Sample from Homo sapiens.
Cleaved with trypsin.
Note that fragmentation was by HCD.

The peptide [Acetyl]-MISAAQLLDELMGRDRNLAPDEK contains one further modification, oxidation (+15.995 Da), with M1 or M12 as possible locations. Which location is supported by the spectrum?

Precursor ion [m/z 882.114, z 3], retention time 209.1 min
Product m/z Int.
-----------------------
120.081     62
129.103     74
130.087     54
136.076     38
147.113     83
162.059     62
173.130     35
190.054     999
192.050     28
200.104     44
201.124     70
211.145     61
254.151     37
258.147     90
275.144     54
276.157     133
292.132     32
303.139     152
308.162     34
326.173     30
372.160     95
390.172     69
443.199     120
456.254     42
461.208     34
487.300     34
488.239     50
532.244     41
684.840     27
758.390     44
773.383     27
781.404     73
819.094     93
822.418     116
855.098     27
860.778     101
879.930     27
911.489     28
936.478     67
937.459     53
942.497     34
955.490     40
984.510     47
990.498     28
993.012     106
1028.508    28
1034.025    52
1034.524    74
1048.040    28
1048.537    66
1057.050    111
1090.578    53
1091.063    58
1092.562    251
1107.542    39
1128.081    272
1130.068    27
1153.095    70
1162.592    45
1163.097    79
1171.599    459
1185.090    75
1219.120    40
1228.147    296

With the modification on M1 there is a fit to b1 at 190.054, y21^2 at 1171.599 and y22^2 at 1228.147; with it on M12 there is not. It is on M1, making the peptide [Acetyl]-M[Oxidation]ISAAQLLDELMGRDRNLAPDEK.

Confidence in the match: 0.99
Assigned peaks: y1-H2O at 129.103 | y1-NH3 at 130.087 | y1 at 147.113 | a1 at 162.059 | internal IS-CO at 173.130 | b1 at 190.054 | internal AQ at 200.104 | internal IS at 201.124 | y2-H2O at 258.147 | a2 at 275.144 | y2 at 276.157 | b2 at 303.139 | b3-CH4SO at 326.173 | b3-H2O at 372.160 | b3 at 390.172 | b4-H2O at 443.199 | b4 at 461.208 | y4 at 488.239 | b5 at 532.244 | b7 at 773.383 | y21^3 at 781.404 | y22^3 at 819.094 | y14^2 at 822.418 | precursor-CH4SO^3 at 860.778 | y15^2 at 879.930 | y16^2 at 936.478 | y8 at 942.497 | y17-NH3^2 at 984.510 | y17^2 at 993.012 | b18-H2O^2 at 1034.524 | y18-H2O^2 at 1048.040 | y18-NH3^2 at 1048.537 | y18^2 at 1057.050 | y19^2 at 1092.562 | y20^2 at 1128.081 | y21-H2O^2 at 1162.592 | y21-NH3^2 at 1163.097 | y21^2 at 1171.599 | b21^2 at 1185.090 | y22-H2O^2 at 1219.120 | y22^2 at 1228.147